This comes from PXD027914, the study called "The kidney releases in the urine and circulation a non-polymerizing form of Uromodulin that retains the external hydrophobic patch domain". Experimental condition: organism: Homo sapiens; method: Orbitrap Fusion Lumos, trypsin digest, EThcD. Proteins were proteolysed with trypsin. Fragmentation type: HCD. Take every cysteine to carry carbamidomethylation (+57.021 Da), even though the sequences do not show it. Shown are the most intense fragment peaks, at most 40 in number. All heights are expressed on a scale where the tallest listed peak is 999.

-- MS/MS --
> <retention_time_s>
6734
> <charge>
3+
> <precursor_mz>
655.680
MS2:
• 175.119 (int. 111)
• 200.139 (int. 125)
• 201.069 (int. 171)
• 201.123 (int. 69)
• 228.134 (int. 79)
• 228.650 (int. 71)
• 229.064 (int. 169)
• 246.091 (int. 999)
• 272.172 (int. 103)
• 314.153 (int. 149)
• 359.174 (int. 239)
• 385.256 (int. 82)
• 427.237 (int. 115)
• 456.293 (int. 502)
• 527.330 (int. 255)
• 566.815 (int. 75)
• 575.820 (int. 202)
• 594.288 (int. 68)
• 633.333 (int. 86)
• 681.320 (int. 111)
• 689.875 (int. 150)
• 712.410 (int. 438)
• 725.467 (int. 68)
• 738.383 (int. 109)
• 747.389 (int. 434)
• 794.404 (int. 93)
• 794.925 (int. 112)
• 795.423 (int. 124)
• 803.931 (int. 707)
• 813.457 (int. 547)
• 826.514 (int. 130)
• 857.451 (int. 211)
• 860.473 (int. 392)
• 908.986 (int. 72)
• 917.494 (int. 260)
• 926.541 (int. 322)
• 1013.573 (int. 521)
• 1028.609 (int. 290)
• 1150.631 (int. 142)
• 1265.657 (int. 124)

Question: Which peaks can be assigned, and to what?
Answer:
* 246.091 = b2
* 803.931 = y15 2+
* 813.457 = y8
* 1013.573 = y10
* 456.293 = y4
* 712.410 = y7
* 747.389 = y14 2+
* 860.473 = y16 2+
* 926.541 = y9
* 917.494 = y17 2+
* 527.330 = y5
* 359.174 = b3
* 575.820 = y11 2+
* 229.064 = b2-NH3
* 689.875 = y13 2+
* 1150.631 = y11
* 200.139 = int NI-CO
* 795.423 = y15-NH3 2+
* 1265.657 = y12
* 794.925 = y15-H2O 2+
* 175.119 = y1
* 738.383 = y14-H2O 2+
* 633.333 = y12 2+
* 228.134 = int NI
* 566.815 = y11-H2O 2+
* 908.986 = y17-NH3 2+
* 228.650 = y4 2+
* 201.123 = int SL

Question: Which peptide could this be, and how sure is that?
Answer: MNILDLDHSLTGQAPIAR (confidence 0.99)
Further peaks fit a co-eluting peptide: GLLTTTNLLLPR (2+), giving y2 272.172, y3 385.256, y6 725.467, y7 826.514, y9 1028.609